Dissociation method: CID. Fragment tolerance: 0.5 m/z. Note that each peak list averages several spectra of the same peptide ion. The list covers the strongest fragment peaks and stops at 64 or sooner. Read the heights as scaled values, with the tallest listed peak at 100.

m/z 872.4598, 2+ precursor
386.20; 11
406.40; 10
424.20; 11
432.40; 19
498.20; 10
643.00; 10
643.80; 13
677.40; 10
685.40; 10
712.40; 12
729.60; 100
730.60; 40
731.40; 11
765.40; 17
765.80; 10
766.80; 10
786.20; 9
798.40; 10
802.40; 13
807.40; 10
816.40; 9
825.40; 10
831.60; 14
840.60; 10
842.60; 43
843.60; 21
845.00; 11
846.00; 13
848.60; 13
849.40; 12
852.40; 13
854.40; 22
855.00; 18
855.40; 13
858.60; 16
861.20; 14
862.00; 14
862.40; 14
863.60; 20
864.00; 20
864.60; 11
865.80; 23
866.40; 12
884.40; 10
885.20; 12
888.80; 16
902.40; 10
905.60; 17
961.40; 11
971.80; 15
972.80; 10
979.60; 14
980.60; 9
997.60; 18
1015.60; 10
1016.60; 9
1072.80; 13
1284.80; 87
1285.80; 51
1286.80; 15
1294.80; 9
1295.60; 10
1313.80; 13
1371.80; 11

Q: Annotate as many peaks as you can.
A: y4 (432.40), y7 +PTV (729.60), y8 +L (842.60), y9 +E (971.80), y10 +T (1072.80), y12 +PD (1284.80), y12++ (643.00), y13 +S (1371.80), b10 (1015.60), b10-H2O (997.60), b13-H2O (1294.80), prec-H2O++ (863.60), y7 isotope (730.60), y8 isotope (843.60), y9 isotope (972.80), y12 isotope (1285.80)

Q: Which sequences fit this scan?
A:
1) ITASSPDTELPTVSGLR	confident, 99%

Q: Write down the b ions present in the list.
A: b10.